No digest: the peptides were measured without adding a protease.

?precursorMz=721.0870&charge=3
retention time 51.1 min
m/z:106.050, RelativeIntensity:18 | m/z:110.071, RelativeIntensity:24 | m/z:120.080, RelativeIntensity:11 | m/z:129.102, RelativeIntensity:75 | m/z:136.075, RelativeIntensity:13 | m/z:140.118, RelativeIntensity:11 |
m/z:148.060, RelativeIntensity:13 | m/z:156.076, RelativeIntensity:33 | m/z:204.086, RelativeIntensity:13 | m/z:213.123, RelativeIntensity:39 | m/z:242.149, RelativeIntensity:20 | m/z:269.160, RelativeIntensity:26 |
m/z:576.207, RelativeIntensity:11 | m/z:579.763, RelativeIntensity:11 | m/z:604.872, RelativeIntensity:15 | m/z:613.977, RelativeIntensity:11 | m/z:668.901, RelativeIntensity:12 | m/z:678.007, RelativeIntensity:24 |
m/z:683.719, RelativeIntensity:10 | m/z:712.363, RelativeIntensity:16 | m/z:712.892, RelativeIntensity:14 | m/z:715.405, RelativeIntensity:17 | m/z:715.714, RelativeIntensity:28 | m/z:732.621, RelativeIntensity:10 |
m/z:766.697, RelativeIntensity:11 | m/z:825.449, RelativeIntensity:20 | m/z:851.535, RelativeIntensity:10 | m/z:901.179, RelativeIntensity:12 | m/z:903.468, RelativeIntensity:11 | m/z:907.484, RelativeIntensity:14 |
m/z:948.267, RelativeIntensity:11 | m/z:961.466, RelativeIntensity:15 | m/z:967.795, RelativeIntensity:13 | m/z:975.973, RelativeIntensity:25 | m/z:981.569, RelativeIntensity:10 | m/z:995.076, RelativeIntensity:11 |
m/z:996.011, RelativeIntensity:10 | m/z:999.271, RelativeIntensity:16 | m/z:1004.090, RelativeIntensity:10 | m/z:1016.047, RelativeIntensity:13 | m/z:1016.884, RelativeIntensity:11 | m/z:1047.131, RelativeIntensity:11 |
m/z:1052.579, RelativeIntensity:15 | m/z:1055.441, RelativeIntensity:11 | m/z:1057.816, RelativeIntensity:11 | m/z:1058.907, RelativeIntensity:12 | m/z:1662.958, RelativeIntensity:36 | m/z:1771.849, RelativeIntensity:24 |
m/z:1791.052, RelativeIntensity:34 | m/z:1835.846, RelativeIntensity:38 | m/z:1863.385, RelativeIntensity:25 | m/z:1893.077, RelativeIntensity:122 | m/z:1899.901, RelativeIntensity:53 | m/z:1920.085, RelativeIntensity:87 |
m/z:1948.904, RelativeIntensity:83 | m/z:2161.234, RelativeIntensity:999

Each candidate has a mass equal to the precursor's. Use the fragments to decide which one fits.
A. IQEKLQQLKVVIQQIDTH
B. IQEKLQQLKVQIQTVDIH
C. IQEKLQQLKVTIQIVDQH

IQEKLQQLKVQIQTVDIH, choice B. How many b and y ions does each candidate match? 8 for A, 13 for B and 8 for C.

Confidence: high
Labelled peaks:
y1+: 156.08
y2+: 269.16
y6+: 712.36
y7+: 825.45
y9+: 1052.58
y14+: 1662.96
y15+: 1791.05
y16+: 1920.09
b2+: 242.15
b8+: 981.57
b10++: 604.87
b11++: 668.90
b16+: 1893.08
b17-NH3++: 995.08
parent-NH3+++: 715.41
parent+: 2161.23
imm H: 110.07